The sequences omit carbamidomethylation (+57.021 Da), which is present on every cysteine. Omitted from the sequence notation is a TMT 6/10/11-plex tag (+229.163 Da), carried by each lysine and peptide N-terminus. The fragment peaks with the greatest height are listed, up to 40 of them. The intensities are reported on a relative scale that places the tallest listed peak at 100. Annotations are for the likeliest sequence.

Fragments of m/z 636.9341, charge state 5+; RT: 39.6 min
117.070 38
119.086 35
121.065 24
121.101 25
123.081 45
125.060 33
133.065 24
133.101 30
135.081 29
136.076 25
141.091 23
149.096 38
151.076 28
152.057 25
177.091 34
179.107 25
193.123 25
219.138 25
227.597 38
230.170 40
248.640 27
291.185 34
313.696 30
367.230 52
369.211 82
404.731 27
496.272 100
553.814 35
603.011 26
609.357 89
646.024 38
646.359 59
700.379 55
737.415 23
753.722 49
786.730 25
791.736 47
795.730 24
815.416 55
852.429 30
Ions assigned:
y7++: 553.814
y11+++: 603.011
y12+++: 646.024
y13+++: 700.379
y14+++: 753.722
y15+++: 791.736
y16+++: 815.416
b1: 367.230
b2: 496.272
b2++: 248.640
b3: 609.357
b4: 737.415
b4++: 369.211
b5++: 404.731
imm. Y: 136.076
whole tag: 230.170
y12+++ 13C: 646.359
Candidates:
1) HELQANCYEEVKDRCTLAEK | 0.99
Calculated mass: 3179.6312 Da
Matched intensity: 55%
Backbone bonds with an ion: 10 of 19
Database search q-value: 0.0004
Protein: Cofilin-1 (Cfl1, P18760)
Position in protein: 133-152
Species: Mus musculus
Measured neutral mass: 3179.634 Da
Order not fixed by the main ion series: E10-D13, R14-K20

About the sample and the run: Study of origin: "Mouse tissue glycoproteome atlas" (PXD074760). Organism: Mus musculus. Sample conditions: strain: C57BL/6N; material: small intestine; extract: glycopeptide enriched (ZIC-HILIC); sex: 5 male and 5 female mice plus pooled reference in one TMT set. Cleaved with trypsin. MS instrument: Orbitrap Exploris 240 | fragmentation: HCD.